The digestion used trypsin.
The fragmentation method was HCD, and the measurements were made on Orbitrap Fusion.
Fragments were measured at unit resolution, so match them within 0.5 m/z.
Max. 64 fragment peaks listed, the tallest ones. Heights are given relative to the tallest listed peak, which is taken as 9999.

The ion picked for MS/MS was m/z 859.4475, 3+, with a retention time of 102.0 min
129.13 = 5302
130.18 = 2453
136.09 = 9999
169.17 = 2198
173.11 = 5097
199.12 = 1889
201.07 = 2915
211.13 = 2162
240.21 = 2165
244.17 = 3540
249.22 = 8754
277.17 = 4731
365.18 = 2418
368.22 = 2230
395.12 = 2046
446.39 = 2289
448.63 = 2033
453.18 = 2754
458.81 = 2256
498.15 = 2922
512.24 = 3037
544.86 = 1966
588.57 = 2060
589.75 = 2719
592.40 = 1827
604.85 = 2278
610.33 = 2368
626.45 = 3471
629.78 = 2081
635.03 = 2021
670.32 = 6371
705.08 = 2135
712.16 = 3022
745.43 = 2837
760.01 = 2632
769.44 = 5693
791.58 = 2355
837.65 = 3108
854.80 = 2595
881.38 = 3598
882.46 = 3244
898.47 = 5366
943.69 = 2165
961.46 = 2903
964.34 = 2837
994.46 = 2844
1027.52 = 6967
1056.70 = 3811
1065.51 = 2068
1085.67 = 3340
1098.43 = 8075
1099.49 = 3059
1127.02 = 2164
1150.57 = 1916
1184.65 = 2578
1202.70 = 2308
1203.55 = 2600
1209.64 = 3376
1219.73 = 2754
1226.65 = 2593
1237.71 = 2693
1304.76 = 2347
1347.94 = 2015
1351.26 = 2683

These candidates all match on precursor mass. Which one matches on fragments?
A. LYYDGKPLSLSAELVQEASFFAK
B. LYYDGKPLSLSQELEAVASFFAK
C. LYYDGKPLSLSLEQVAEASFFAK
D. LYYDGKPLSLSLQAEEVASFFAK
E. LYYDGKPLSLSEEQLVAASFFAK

The answer is D. Matching b and y ions: 8 for A, 8 for B, 8 for C, 12 for D and 7 for E.

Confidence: 0.99
Labelled peaks: y1-H2O 129.13; immonium Y 136.09; a2 249.22; b2 277.17; y3 365.18; y4 512.24; y11-H2O++ 604.85; b11-H2O++ 610.33; y6 670.32; y13-H2O++ 705.08; y7 769.44; y8 898.47; y9 1027.52; y10 1098.43; y10 isotope 1099.49; b10 or y21++ 1150.57; y11 1226.65; b11 1237.71